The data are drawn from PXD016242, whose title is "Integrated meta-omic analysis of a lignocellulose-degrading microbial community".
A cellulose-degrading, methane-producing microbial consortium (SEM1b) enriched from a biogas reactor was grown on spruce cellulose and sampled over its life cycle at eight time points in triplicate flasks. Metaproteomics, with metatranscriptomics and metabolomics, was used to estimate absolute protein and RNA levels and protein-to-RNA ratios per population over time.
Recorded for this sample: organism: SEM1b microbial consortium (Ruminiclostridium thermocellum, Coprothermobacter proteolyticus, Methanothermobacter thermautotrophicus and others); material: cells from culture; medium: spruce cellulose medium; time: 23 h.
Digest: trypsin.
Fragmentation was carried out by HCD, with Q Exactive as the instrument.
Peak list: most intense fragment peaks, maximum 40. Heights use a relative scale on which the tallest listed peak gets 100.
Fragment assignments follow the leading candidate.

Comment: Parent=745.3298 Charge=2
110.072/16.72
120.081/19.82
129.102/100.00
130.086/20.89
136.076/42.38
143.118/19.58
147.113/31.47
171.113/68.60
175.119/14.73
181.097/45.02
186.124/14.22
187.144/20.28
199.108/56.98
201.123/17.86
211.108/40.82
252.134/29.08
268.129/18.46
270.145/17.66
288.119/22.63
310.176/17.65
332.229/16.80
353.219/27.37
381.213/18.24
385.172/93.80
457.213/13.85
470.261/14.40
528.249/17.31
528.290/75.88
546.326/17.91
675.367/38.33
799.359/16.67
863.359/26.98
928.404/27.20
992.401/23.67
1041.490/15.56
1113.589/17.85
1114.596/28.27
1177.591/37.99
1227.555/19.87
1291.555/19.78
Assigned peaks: 147.113 [y1], 310.176 [y2], 457.213 [y3], 528.249 [y4], 863.359 [y7], 992.401 [y8], 1291.555 [y11], 199.108 [b2], 270.145 [b3], 385.172 [b4], 129.102 [y1-H2O], 130.086 [y1-NH3], 799.359 [y7-CH4SO], 928.404 [y8-CH4SO], 1041.490 [y9-CH4SO], 1227.555 [y11-CH4SO], 181.097 [b2-H2O], 252.134 [b3-H2O], 171.113 [a2], 288.119 [internal TAD], 136.076 [imm(Y)]
Ranking:
#1 PTADIEGYDAM[Oxidation]YK (0.99)
Modified residues: oxidation on M11
Precursor error: +0.5 ppm
Matched intensity: 60%
Bond coverage: 9 of 12
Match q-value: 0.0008
Protein: Homoserine dehydrogenase (Cthe_0290, A3DC50)
Species: Acetivibrio thermocellus